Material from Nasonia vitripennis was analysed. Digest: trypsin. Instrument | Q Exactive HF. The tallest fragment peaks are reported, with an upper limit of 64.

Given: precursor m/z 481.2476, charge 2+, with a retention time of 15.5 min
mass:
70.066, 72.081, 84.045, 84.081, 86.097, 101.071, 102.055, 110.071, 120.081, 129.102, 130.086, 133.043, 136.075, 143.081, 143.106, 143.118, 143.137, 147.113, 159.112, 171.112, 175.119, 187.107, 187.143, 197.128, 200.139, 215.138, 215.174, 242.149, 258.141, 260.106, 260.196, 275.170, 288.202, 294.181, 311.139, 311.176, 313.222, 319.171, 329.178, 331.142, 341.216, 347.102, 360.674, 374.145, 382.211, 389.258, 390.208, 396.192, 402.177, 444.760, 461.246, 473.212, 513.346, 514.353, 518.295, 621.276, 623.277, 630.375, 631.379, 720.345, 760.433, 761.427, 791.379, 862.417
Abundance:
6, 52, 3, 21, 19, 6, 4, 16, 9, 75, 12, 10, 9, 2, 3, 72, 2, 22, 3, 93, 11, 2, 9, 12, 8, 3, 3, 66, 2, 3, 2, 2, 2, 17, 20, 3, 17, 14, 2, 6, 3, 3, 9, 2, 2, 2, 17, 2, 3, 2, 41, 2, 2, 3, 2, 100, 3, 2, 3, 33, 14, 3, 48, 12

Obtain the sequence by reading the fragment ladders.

Neutral mass 960.481 Da (precursor m/z 481.2476, 2+).

y ions: C-terminus first, starting mass water plus a proton (19.018):
y1 175.119: +156.101 = R
y3 319.171: +144.052 = a gap (could be G + S, in either order)
y4 390.208: +71.037 = A
y5 461.246: +71.038 = A
y6 621.276: +160.030 = C(+57.02)
y7 720.345: +99.069 = V
y8 791.379: +71.034 = A
y9 862.417: +71.038 = A
Step from the final y ion to the whole peptide (MH+): 99.07 = V

Take a proton (1.007) as the start and read the b series from the N-terminus:
b2 171.112: +170.105 = a gap (could be A + V, or G + L/I, in either order)
b3 242.149: +71.037 = A
b4 341.216: +99.067 = V

The steps fix VAAVC(cam)AA[144.052]R, where a mass stands for residues that they leave open.

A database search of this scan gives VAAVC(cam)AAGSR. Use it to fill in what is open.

The gap of 144.052 is GS, calculated 144.053.
Peptide mass: 960.481 Da (calculated).

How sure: near certain, 99%
Assignments: 72.081 = V immonium, 133.043 = C(cam) immonium, 143.081 = internal AA, 143.118 = a(2)+, 171.112 = b(2)+, 175.119 = y(1)+, 242.149 = b(3)+, 260.106 = internal VC(cam), 311.139 = y(6)++, 313.222 = a(4)+, 319.171 = y(3)+, 331.142 = internal AVC(cam), 341.216 = b(4)+, 360.674 = y(7)++, 390.208 = y(4)+, 396.192 = y(8)++, 402.177 = internal AAVC(cam), 461.246 = y(5)+, 621.276 = y(6)+, 720.345 = y(7)+, 791.379 = y(8)+, 862.417 = y(9)+